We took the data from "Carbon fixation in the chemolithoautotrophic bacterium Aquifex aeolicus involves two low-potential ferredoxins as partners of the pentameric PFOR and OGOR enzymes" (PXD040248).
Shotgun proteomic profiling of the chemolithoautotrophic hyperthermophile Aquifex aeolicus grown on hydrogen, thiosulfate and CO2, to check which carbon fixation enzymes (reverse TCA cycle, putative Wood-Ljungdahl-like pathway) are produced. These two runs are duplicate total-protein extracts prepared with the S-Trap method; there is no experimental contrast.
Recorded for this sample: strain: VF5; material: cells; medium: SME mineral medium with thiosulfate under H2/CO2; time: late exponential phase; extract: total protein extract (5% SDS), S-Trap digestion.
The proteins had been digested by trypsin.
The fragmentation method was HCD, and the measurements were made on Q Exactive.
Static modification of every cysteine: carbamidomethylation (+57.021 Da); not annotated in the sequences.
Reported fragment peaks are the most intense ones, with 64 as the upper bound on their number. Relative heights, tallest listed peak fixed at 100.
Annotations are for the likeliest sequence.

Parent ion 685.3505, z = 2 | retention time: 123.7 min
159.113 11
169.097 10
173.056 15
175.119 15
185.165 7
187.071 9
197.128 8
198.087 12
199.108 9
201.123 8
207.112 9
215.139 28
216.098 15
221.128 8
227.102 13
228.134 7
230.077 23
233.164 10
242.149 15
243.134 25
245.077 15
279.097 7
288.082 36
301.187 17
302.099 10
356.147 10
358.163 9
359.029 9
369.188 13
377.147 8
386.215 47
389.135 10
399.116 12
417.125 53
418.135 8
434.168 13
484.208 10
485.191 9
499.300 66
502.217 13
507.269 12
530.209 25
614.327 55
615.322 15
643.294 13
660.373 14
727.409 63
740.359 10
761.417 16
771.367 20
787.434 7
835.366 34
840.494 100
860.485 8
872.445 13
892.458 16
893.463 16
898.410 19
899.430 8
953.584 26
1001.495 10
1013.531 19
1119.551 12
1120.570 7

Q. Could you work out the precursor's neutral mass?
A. First m/z − 1.00728, then × 2: 1368.686 Da.

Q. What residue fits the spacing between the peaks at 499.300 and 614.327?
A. Here the gap is 115.027, a match for aspartate (D) with its residue mass of 115.027.

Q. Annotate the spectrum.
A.
- 175.119: y1
- 386.215: y3
- 499.300: y4
- 614.327: y5
- 727.409: y6
- 840.494: y7
- 953.584: y8
- 173.056: b2
- 288.082: b3
- 417.125: b4
- 530.209: b5
- 643.294: b6
- 369.188: y3-17
- 399.116: b4-18
- 502.217: a5
- 215.139: internal EI-28
- 243.134: internal EI
- 245.077: internal DE
- 302.099: internal GDE
- 358.163: internal DEI

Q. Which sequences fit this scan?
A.
#1 DGDEILIDIPNR, secure, 99%

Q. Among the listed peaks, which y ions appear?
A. y1, y3, y4, y5, y6, y7 and y8.